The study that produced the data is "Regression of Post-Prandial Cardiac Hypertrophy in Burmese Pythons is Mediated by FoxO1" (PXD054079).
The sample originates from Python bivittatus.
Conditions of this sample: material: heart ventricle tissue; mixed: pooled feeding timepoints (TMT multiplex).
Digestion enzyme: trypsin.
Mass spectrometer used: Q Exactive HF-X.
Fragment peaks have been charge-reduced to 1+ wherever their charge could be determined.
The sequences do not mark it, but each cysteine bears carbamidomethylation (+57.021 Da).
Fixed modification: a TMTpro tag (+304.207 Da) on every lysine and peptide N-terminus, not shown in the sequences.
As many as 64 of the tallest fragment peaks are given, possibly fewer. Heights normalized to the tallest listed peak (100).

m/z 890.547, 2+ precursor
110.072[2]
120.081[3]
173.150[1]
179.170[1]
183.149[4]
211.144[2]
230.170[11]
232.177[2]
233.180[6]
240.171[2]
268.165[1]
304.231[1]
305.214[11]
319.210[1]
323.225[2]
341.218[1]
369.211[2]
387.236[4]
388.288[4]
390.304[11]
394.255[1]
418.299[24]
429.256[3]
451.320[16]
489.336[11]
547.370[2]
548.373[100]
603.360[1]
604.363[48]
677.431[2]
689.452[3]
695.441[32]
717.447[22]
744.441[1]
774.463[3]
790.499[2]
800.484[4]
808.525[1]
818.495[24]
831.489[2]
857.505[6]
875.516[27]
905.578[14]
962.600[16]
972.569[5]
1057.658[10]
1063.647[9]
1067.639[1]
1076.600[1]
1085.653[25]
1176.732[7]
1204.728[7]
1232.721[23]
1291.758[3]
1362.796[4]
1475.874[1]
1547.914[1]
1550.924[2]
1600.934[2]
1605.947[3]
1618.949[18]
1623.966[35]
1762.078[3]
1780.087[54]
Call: LADLTGPIFPK (99%)
Calculated monoisotopic mass: 1779.0792 Da
Share of listed intensity explained: 82%
Protein match: Tropomodulin-1 isoform X1 (TMOD1, A0A9F2RA88)
Neutral mass: 1779.079 Da
Residues whose order the peaks leave open: none
Interpreted peaks: {"451.320": "y1", "548.373": "y2", "695.441": "y3", "808.525": "y4", "905.578": "y5", "962.600": "y6", "1063.647": "y7", "1176.732": "y8", "1291.758": "y9", "1362.796": "y10", "418.299": "b1", "489.336": "b2", "604.363": "b3", "717.447": "b4", "818.495": "b5", "875.516": "b6", "972.569": "b7", "1085.653": "b8", "1232.721": "b9", "677.431": "y3-H2O", "800.484": "b5-H2O", "857.505": "b6-H2O", "1067.639": "b8-H2O", "390.304": "a1", "689.452": "a4", "790.499": "a5", "1057.658": "a8", "1204.728": "a9", "1780.087": "p", "183.149": "int. PI-CO", "211.144": "int. PI", "268.165": "int. GPI", "369.211": "int. LTGP", "120.081": "immonium F", "305.214": "cleaved tag"}